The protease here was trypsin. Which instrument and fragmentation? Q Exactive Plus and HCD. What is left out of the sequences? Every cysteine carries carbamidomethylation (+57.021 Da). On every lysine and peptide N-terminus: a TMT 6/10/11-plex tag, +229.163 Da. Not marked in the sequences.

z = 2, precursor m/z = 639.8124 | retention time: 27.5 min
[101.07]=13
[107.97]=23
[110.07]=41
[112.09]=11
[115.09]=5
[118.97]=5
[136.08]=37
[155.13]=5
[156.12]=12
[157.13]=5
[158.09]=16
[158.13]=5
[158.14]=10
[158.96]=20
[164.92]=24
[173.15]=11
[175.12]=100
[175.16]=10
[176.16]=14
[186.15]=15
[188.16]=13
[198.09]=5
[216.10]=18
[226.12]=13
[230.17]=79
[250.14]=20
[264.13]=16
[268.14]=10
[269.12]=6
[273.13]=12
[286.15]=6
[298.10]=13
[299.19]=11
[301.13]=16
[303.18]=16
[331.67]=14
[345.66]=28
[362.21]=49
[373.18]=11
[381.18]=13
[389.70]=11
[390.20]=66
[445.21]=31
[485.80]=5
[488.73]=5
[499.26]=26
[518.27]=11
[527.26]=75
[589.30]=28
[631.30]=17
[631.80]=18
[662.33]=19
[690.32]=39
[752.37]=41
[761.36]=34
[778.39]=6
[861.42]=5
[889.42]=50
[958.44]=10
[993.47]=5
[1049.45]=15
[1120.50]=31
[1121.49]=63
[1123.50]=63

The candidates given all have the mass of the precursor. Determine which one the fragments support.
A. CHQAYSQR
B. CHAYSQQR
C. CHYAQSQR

Choose C, CHYAQSQR. Count of matched b and y ions: 8 for A, 11 for B and 13 for C.

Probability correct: 99%
Peak labels:
175.12 → y_1
303.18 → y_2
518.27 → y_4
589.30 → y_5
752.37 → y_6
390.20 → b_1
527.26 → b_2
690.32 → b_3
761.36 → b_4
381.18 → b_4^2+
889.42 → b_5
445.21 → b_5^2+
488.73 → b_6^2+
158.09 → y_1-17
286.15 → y_2-17
373.18 → y_3-17
958.44 → b_6-18
362.21 → a_1
499.26 → a_2
662.33 → a_3
861.42 → a_5
631.30 → prec-17^2+
198.09 → internal QS-18
216.10 → internal QS
273.13 → internal HY-28
301.13 → internal HY
101.07 → immonium Q
110.07 → immonium H
112.09 → immonium R-17
136.08 → immonium Y
230.17 → intact tag
631.80 → prec-17^2+ isotope